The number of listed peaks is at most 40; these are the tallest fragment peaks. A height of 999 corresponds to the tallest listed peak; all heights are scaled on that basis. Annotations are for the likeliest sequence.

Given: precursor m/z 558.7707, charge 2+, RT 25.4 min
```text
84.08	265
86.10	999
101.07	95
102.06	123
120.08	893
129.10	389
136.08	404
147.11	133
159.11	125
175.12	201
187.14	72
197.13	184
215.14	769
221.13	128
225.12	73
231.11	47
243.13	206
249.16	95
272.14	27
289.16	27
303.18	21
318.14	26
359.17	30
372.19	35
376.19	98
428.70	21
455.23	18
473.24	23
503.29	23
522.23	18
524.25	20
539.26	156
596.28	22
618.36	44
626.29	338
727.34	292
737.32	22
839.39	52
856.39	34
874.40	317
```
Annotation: 86.10: imm L/I; 120.08: imm F; 215.14: a2; 136.08: imm Y; 626.29: y5; 874.40: y7; 727.34: y6; 243.13: b2; 175.12: y1; 539.26: y4; 102.06: a1; 376.19: y3; 225.12: b2-H2O; 372.19: b3-H2O; 856.39: y7-H2O; 359.17: y3-NH3; 289.16: y2; 272.14: y2-NH3; 473.24: b4-H2O; 428.70: y7-H2O^2; 522.23: y4-NH3
Best match: EIFTSYSNR
Reliability: 99%
Formula: C49H73N13O17 | Theoretical neutral mass: 1115.5247 Da | Precursor mass error: +1.9 ppm | Explained intensity: 74% | Observed mass: 1115.527 Da | Order taken from the database: E1-I2

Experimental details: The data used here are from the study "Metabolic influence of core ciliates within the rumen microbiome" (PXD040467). Sampled organism(s): Bos taurus. Genome-centric metaproteomics of rumen fluid from lactating dairy cows and goats fed a control hay/concentrate diet or a diet supplemented with corn oil and wheat starch, which lowers methane emission. The study asks what metabolic niches rumen ciliate protozoa occupy relative to bacteria and how diet shifts them; an independent bull feeding dataset was used for validation. Experimental condition: material: rumen fluid; extract: SDS lysate, in-gel tryptic digest. Digested with trypsin. Instrument | Q Exactive HF.